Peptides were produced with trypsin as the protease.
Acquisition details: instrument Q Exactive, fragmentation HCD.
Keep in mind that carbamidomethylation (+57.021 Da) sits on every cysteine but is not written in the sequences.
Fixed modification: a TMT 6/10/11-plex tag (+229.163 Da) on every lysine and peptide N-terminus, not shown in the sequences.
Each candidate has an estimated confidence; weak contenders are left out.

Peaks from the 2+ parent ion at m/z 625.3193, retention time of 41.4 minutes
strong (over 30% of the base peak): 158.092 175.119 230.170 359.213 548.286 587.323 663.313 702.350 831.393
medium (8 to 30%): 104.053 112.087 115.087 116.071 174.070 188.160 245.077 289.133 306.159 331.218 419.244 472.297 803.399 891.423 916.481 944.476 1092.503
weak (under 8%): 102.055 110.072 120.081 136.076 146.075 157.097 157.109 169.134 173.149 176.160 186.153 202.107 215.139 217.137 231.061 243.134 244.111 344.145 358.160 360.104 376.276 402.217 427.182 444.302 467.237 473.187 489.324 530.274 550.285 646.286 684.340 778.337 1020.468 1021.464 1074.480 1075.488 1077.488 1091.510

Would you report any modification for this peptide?
Modifications to report: none.

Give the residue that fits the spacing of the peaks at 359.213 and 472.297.
The spacing of 113.084 matches leucine or isoleucine (L/I), whose residue mass is 113.084.

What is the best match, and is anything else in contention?
ELDDELMR [confident]

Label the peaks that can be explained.
y1 at 175.12; b4 at 702.35; b5 at 831.39; y4 at 548.29; tag ion at 230.17; b3 at 587.32; y5 at 663.31; b1 at 359.21; y1-17 at 158.09; y3 at 419.24; a1 at 331.22; y2-17 at 289.13; b6 at 944.48; M immonium at 104.05; b2 at 472.30; y7 at 891.42; R-17 immonium at 112.09; a5 at 803.40; DE internal at 245.08; a6 at 916.48; y2 at 306.16; E immonium at 102.06; y4-18 at 530.27; LDDE internal at 473.19; EL internal at 243.13; y1-18 at 157.11; y3-17 at 402.22; DEL internal at 358.16; a2 at 444.30; LDD internal at 344.15; DDE internal at 360.10; EL-28 internal at 215.14; y6 at 778.34; y5-17 at 646.29; b4-18 at 684.34; DD internal at 231.06

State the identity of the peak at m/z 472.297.
Peak m/z 472.297 -> b2: the first 2 residues (EL), charge 1+.

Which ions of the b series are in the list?
b1, b2, b3, b4, b5 and b6.

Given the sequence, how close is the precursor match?
Calculated m/z 625.3184 implies an error of +1.4 ppm.

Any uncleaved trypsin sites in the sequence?
No missed cleavages.